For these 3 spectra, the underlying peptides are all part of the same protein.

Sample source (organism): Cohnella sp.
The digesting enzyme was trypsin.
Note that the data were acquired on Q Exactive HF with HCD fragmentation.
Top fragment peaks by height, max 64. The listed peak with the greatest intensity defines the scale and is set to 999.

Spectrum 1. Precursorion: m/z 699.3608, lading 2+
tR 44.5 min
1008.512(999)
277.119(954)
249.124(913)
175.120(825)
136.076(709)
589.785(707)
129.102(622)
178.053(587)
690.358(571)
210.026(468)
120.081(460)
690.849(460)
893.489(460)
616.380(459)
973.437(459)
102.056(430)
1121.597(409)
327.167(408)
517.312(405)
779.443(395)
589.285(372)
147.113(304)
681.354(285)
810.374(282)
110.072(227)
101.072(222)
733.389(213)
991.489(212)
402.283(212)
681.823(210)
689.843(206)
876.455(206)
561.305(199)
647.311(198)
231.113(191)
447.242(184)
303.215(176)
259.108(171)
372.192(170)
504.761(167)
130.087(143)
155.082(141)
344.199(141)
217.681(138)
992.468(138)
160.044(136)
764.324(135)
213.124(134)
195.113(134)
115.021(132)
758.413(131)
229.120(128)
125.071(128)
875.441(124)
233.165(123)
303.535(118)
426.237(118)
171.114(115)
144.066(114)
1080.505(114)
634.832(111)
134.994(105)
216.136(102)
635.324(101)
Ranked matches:
* EFIDNYVDVKR (secure)
Fragment matches:
1008.512(999) "y8+"
277.119(954) "b2+"
249.124(913) "a2+"
175.120(825) "y1+"
136.076(709) "immonium Y"
589.785(707) "unassigned"
129.102(622) "unassigned"
178.053(587) "unassigned"
690.358(571) "p-H2O++"
210.026(468) "unassigned"
120.081(460) "immonium F"
690.849(460) "p-NH3++"
893.489(460) "y7+"
616.380(459) "y5+"
973.437(459) "unassigned"
102.056(430) "a1+"
1121.597(409) "y9+"
327.167(408) "unassigned"
517.312(405) "y4+"
779.443(395) "y6+"
589.285(372) "unassigned"
147.113(304) "unassigned"
681.354(285) "unassigned"
810.374(282) "unassigned"
110.072(227) "unassigned"
101.072(222) "unassigned"
733.389(213) "unassigned"
991.489(212) "y8-NH3+"
402.283(212) "y3+"
681.823(210) "unassigned"
689.843(206) "unassigned"
876.455(206) "y7-NH3+"
561.305(199) "y9++"
647.311(198) "unassigned"
231.113(191) "unassigned"
447.242(184) "y7++"
303.215(176) "y2+"
259.108(171) "b2-H2O+"
372.192(170) "b3-H2O+"
504.761(167) "y8++"
130.087(143) "unassigned"
155.082(141) "unassigned"
344.199(141) "unassigned"
217.681(138) "unassigned"
992.468(138) "unassigned"
160.044(136) "unassigned"
764.324(135) "b6-H2O+"
213.124(134) "unassigned"
195.113(134) "unassigned"
115.021(132) "unassigned"
758.413(131) "unassigned"
229.120(128) "internal ID"
125.071(128) "unassigned"
875.441(124) "unassigned"
233.165(123) "unassigned"
303.535(118) "unassigned"
426.237(118) "unassigned"
171.114(115) "unassigned"
144.066(114) "unassigned"
1080.505(114) "unassigned"
634.832(111) "y10++"
134.994(105) "unassigned"
216.136(102) "unassigned"
635.324(101) "unassigned"

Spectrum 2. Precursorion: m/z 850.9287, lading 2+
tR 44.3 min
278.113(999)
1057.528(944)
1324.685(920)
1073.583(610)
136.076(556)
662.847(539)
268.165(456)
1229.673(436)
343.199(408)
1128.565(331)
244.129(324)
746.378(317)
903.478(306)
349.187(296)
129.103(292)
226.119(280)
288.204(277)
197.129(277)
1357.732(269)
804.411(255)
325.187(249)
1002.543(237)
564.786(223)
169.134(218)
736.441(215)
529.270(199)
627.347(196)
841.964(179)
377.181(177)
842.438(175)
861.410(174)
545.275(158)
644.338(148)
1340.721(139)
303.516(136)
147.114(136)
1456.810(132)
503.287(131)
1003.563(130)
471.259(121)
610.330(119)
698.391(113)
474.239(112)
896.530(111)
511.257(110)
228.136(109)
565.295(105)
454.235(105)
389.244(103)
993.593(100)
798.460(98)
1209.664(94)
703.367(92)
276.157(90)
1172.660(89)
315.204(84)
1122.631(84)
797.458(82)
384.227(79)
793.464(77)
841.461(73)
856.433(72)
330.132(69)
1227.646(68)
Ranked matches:
* GGYVPVAPVDSQQDIR (probable)
Fragment matches:
278.113(999) "b3+"
1057.528(944) "y9+"
1324.685(920) "y12+"
1073.583(610) "unassigned"
136.076(556) "immonium Y"
662.847(539) "y12++"
268.165(456) "internal PVA"
1229.673(436) "unassigned"
343.199(408) "unassigned"
1128.565(331) "y10+"
244.129(324) "unassigned"
746.378(317) "y6+"
903.478(306) "unassigned"
349.187(296) "a4+"
129.103(292) "unassigned"
226.119(280) "unassigned"
288.204(277) "y2+"
197.129(277) "internal VP"
1357.732(269) "unassigned"
804.411(255) "unassigned"
325.187(249) "unassigned"
1002.543(237) "unassigned"
564.786(223) "y10++"
169.134(218) "internal VP-CO"
736.441(215) "unassigned"
529.270(199) "y9++"
627.347(196) "unassigned"
841.964(179) "unassigned"
377.181(177) "b4+"
842.438(175) "unassigned"
861.410(174) "y7+"
545.275(158) "unassigned"
644.338(148) "b7+"
1340.721(139) "unassigned"
303.516(136) "unassigned"
147.114(136) "unassigned"
1456.810(132) "unassigned"
503.287(131) "unassigned"
1003.563(130) "unassigned"
471.259(121) "unassigned"
610.330(119) "unassigned"
698.391(113) "unassigned"
474.239(112) "b5+"
896.530(111) "unassigned"
511.257(110) "unassigned"
228.136(109) "unassigned"
565.295(105) "unassigned"
454.235(105) "unassigned"
389.244(103) "unassigned"
993.593(100) "unassigned"
798.460(98) "unassigned"
1209.664(94) "unassigned"
703.367(92) "y13-H2O++"
276.157(90) "unassigned"
1172.660(89) "unassigned"
315.204(84) "unassigned"
1122.631(84) "unassigned"
797.458(82) "unassigned"
384.227(79) "unassigned"
793.464(77) "unassigned"
841.461(73) "unassigned"
856.433(72) "unassigned"
330.132(69) "unassigned"
1227.646(68) "y11+"

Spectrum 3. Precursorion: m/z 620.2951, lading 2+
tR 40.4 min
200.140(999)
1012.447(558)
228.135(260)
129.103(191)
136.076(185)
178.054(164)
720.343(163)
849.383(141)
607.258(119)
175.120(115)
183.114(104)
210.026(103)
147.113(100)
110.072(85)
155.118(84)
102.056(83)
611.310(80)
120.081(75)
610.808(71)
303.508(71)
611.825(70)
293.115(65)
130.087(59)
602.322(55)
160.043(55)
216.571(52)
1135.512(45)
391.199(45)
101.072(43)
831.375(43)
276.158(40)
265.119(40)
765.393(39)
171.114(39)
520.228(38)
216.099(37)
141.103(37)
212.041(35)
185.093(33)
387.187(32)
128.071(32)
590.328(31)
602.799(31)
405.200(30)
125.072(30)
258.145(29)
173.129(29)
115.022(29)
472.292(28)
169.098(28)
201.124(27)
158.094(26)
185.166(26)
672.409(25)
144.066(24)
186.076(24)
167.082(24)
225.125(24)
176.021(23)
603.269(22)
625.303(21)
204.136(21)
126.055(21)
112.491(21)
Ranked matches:
* NIYELSDEEK (secure)
Fragment matches:
200.140(999) "a2+"
1012.447(558) "y8+"
228.135(260) "b2+"
129.103(191) "y1-H2O+"
136.076(185) "immonium Y"
178.054(164) "unassigned"
720.343(163) "unassigned"
849.383(141) "y7+"
607.258(119) "y5+"
175.120(115) "unassigned"
183.114(104) "internal LS-H2O"
210.026(103) "unassigned"
147.113(100) "y1+"
110.072(85) "unassigned"
155.118(84) "unassigned"
102.056(83) "immonium E"
611.310(80) "unassigned"
120.081(75) "unassigned"
610.808(71) "unassigned"
303.508(71) "unassigned"
611.825(70) "unassigned"
293.115(65) "internal YE"
130.087(59) "y1-NH3+"
602.322(55) "unassigned"
160.043(55) "unassigned"
216.571(52) "unassigned"
1135.512(45) "unassigned"
391.199(45) "b3+"
101.072(43) "unassigned"
831.375(43) "y7-H2O+"
276.158(40) "y2+"
265.119(40) "internal YE-CO"
765.393(39) "unassigned"
171.114(39) "unassigned"
520.228(38) "y4+"
216.099(37) "unassigned"
141.103(37) "unassigned"
212.041(35) "unassigned"
185.093(33) "unassigned"
387.187(32) "y3-H2O+"
128.071(32) "unassigned"
590.328(31) "unassigned"
602.799(31) "unassigned"
405.200(30) "y3+"
125.072(30) "unassigned"
258.145(29) "y2-H2O+"
173.129(29) "internal LS-CO"
115.022(29) "unassigned"
472.292(28) "unassigned"
169.098(28) "unassigned"
201.124(27) "internal LS"
158.094(26) "unassigned"
185.166(26) "unassigned"
672.409(25) "unassigned"
144.066(24) "unassigned"
186.076(24) "unassigned"
167.082(24) "unassigned"
225.125(24) "unassigned"
176.021(23) "unassigned"
603.269(22) "unassigned"
625.303(21) "unassigned"
204.136(21) "unassigned"
126.055(21) "unassigned"
112.491(21) "unassigned"

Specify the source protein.
Glutamine synthetase (glnA, A0ABT6TCY0, Cohnella hashimotonis).

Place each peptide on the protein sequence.
GGYVPVAPVDSQQDIR (177-192), NIYELSDEEK (401-410), EFIDNYVDVKR (443-453).

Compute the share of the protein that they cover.
Coverage = 37/474 residues = 8%.